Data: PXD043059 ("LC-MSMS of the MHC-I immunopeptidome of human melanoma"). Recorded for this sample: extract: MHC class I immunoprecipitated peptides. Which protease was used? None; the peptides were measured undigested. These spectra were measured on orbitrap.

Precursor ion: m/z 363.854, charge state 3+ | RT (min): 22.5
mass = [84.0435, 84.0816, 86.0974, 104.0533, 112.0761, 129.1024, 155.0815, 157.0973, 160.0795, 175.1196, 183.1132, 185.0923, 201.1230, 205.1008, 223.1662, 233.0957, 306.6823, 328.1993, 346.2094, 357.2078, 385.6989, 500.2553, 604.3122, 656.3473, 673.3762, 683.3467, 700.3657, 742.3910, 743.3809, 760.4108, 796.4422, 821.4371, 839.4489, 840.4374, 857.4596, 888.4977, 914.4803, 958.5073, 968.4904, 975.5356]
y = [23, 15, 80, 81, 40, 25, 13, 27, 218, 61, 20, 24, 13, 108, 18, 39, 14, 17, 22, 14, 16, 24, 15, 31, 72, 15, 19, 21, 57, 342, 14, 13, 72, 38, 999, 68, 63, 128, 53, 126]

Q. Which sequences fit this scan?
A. MTPSGVGRER (99%)

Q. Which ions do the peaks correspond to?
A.
E-H2O immonium 84.0435
M immonium 104.0533
internal GV-CO 129.1024
internal GV 157.0973
y1 175.1196
internal PS 185.0923
a2 205.1008
b2 233.0957
y4-NH3 500.2553
y6-NH3 656.3473
y6 673.3762
y7-H2O 742.3910
y7-NH3 743.3809
y7 760.4108
y8-H2O 839.4489
y8-NH3 840.4374
y8 857.4596
y9 958.5073

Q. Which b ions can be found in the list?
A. b2.